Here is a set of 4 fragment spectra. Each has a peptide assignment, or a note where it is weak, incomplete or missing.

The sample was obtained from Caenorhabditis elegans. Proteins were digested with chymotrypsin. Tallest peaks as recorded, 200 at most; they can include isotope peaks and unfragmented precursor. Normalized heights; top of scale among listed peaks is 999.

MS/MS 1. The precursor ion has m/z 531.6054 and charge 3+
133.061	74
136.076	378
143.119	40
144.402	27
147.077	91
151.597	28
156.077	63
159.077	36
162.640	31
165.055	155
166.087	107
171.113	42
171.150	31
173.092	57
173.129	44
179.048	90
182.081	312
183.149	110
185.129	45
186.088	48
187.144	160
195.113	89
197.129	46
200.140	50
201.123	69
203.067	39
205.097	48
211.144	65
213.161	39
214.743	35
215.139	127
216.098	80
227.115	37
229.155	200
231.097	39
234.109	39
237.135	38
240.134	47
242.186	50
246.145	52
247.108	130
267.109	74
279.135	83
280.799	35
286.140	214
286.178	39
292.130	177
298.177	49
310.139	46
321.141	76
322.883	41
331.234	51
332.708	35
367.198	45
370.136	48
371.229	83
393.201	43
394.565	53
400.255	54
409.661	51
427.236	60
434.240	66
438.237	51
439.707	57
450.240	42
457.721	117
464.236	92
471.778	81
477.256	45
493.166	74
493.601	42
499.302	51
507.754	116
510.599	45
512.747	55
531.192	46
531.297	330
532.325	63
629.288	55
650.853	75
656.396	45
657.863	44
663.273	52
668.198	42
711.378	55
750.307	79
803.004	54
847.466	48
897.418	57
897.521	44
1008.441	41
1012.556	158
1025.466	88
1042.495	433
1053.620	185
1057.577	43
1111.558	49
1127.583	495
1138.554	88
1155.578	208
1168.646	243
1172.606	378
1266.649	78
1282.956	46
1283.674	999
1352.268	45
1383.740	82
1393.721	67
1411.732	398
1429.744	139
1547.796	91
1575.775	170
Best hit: DDRLEREQIKQY
P(correct): 0.98
PTMs: none | Precursor error: -0.7 ppm | Taxon: Caenorhabditis elegans | Observed mass: 1591.794 Da | Order taken from the database: D1-E5
Ions assigned: {"182.08": "y1", "310.14": "y2", "438.24": "y3", "629.29": "b5", "393.20": "b6^2", "457.72": "b7^2", "1042.50": "b8", "1155.58": "b9", "1283.67": "b10", "1411.73": "b11", "292.13": "y2-H2O", "370.14": "b3-NH3", "1025.47": "b8-NH3", "512.75": "b8-H2O^2", "1138.55": "b9-NH3", "1266.65": "b10-NH3", "1393.72": "b11-H2O", "203.07": "a2", "1127.58": "a9", "1383.74": "a11", "136.08": "imm. Y"}

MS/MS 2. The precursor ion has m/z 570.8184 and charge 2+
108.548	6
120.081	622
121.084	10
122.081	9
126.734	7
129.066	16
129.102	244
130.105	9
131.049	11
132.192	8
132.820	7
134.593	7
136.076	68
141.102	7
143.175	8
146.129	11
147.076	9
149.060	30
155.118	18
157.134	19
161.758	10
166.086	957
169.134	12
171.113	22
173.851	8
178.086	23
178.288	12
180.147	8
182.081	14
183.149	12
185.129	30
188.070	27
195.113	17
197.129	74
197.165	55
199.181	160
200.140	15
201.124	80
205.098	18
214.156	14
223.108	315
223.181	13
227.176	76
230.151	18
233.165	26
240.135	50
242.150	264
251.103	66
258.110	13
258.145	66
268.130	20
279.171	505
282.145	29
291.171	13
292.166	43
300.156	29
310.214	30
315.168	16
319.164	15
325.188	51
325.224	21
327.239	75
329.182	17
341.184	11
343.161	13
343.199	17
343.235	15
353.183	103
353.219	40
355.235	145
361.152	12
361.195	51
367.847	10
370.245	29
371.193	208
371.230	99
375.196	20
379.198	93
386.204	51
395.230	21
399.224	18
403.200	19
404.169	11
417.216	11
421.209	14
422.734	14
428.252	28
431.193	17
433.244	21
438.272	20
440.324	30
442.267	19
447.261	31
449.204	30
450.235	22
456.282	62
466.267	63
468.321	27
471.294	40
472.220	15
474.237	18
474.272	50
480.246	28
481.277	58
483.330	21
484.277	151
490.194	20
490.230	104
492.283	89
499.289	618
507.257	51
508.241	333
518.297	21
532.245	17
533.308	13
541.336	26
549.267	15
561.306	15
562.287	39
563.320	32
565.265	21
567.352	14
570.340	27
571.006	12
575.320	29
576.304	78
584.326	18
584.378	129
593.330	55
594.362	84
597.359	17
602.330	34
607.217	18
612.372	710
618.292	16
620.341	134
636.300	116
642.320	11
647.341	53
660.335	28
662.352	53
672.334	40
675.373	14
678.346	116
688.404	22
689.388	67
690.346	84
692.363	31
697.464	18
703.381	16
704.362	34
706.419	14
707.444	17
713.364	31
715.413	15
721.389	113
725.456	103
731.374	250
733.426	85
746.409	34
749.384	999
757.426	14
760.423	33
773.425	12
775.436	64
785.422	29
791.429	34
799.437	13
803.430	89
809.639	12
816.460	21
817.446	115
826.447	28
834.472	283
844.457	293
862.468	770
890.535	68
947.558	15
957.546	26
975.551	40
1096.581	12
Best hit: SYKEIGALLF
P(correct): 0.98
PTMs: none | Precursor error: -0.4 ppm | Taxon: Caenorhabditis elegans | Observed mass: 1139.622 Da | Order taken from the database: S1-Y2, I5-G6
Ions assigned: {"166.09": "y1", "279.17": "y2", "890.54": "y8", "251.10": "b2", "379.20": "b3", "508.24": "b4", "678.35": "b6", "749.38": "b7", "375.20": "b7^2", "862.47": "b8", "975.55": "b9", "518.30": "y9-H2O^2", "490.23": "b4-H2O", "660.34": "b6-H2O", "731.37": "b7-H2O", "844.46": "b8-H2O", "422.73": "b8-H2O^2", "957.55": "b9-H2O", "223.11": "a2", "480.25": "a4", "721.39": "a7", "834.47": "a8", "947.56": "a9", "129.07": "internal GA", "157.13": "internal AL-CO", "171.11": "internal IG", "185.13": "internal AL", "199.18": "internal LL-CO", "227.18": "internal LL", "230.15": "internal KE-CO", "240.14": "internal KE-H2O", "242.15": "internal IGA", "258.15": "internal KE", "282.15": "internal EIG-H2O", "292.17": "internal YK", "300.16": "internal EIG", "353.22": "internal KEI-H2O", "355.24": "internal IGAL", "371.19": "internal EIGA", "371.23": "internal KEI", "403.20": "internal YKE-H2O", "421.21": "internal YKE", "428.25": "internal KEIG", "120.08": "imm. F", "136.08": "imm. Y", "121.08": "imm. F isotope"}

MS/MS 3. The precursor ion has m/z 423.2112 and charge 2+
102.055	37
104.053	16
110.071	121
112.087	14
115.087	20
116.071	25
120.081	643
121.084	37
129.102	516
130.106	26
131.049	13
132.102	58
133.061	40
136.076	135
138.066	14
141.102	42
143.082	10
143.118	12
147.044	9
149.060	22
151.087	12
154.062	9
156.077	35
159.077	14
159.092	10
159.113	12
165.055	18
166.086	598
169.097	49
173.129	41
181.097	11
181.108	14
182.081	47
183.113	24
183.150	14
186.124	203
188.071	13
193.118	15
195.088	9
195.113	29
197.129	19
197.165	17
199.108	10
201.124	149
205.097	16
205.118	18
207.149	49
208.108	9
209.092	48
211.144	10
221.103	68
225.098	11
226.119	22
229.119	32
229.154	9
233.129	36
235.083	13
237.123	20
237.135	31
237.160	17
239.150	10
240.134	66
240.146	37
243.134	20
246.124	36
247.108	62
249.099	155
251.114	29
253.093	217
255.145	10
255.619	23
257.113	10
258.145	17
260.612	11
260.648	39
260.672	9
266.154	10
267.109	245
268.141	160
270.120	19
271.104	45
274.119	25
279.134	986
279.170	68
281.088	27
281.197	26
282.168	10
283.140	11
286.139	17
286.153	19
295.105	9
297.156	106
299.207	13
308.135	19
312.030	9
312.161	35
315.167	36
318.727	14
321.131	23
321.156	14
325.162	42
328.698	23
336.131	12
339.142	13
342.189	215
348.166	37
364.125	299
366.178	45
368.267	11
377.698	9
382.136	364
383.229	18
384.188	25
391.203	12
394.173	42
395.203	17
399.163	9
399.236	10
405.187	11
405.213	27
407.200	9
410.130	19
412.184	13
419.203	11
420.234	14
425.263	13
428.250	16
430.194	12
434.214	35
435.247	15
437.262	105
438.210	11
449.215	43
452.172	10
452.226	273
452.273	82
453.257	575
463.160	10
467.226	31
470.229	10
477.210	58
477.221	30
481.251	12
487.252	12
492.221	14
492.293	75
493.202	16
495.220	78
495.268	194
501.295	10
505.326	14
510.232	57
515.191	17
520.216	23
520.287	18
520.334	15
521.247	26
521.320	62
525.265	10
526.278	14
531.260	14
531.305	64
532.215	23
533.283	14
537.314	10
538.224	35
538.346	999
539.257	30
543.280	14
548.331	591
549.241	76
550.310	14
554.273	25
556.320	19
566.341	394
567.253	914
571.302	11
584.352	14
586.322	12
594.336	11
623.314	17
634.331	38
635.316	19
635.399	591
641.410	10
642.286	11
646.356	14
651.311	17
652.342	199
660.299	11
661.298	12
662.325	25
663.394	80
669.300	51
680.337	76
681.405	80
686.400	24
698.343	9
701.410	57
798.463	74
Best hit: GKEHDLF
P(correct): 0.80
Other candidates: something else (confidence 0.20)
Observed mass: 844.408 Da
Ions assigned: {"166.09": "y1", "279.17": "y2", "531.26": "y4", "660.30": "y5", "186.12": "b2", "315.17": "b3", "452.23": "b4", "567.25": "b5", "680.34": "b6", "642.29": "y5-H2O", "169.10": "b2-NH3", "297.16": "b3-H2O", "434.21": "b4-H2O", "549.24": "b5-H2O", "662.33": "b6-H2O", "539.26": "a5", "652.34": "a6", "364.13": "internal EHD-H2O", "366.18": "internal HDL", "382.14": "internal EHD", "395.20": "internal KEH", "495.22": "internal EHDL", "510.23": "internal KEHD", "102.06": "imm. E", "110.07": "imm. H", "120.08": "imm. F", "121.08": "imm. F isotope"}

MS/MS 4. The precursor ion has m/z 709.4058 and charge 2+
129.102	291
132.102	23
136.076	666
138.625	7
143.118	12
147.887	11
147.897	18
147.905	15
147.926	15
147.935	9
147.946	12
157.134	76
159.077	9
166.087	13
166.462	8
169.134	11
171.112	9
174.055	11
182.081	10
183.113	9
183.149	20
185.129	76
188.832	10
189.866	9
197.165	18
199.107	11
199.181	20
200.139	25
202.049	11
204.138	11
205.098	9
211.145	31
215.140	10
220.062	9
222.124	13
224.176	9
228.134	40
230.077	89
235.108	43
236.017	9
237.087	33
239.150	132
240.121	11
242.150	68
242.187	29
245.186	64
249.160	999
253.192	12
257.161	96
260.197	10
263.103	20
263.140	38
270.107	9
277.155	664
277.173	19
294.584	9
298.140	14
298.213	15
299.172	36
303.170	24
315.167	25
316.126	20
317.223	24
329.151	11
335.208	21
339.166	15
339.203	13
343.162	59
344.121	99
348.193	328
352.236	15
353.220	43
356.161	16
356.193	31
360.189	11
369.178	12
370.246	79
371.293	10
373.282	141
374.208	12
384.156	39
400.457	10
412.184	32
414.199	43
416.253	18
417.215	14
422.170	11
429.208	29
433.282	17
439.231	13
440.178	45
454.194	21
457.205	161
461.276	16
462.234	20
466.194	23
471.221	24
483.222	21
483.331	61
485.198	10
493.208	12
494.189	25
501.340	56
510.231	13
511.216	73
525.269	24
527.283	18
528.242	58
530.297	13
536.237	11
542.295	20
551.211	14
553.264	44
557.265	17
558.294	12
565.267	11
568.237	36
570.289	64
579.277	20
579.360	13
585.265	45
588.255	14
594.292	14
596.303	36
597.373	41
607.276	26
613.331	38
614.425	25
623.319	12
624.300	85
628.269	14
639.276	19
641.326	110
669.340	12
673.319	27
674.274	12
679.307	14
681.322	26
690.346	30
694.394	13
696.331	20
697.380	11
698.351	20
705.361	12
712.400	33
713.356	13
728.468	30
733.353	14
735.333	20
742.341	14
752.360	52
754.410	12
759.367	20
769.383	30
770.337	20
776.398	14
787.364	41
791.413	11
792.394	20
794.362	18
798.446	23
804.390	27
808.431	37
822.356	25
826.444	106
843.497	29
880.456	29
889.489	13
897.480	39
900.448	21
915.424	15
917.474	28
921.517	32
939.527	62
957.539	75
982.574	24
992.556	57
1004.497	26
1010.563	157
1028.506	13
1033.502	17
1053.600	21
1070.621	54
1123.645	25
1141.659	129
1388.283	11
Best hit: no confident match
Observed mass: 1416.797 Da